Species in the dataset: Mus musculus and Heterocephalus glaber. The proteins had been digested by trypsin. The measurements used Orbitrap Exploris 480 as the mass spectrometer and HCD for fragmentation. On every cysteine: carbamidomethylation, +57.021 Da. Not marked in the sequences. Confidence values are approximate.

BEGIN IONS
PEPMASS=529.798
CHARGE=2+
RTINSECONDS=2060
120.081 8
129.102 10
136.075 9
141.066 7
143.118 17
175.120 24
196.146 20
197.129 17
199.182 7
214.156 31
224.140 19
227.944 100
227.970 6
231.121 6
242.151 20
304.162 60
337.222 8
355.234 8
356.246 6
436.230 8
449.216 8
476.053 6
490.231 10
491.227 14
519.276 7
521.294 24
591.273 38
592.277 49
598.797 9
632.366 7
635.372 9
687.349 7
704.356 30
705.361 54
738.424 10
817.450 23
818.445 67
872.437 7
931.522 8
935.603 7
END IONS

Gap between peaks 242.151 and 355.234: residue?
With a residue mass of 113.084, leucine or isoleucine (L/I) matches the gap of 113.083.

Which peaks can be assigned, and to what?
  175.120 y(1)+
  214.156 a(2)+
  224.140 b(2)-H2O+
  242.151 b(2)+
  304.162 y(2)+
  337.222 b(3)-H2O+
  355.234 b(3)+
  490.231 y(4)+
  591.273 y(5)+
  704.356 y(6)+
  817.450 y(7)+

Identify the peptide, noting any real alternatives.
QLLLTADER (confidence 99%)

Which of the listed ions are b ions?
b2 and b3.

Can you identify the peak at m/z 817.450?
The peak at m/z 817.450 belongs to y(7)+, i.e. the last 7 residues (LLTADER), charge 1+.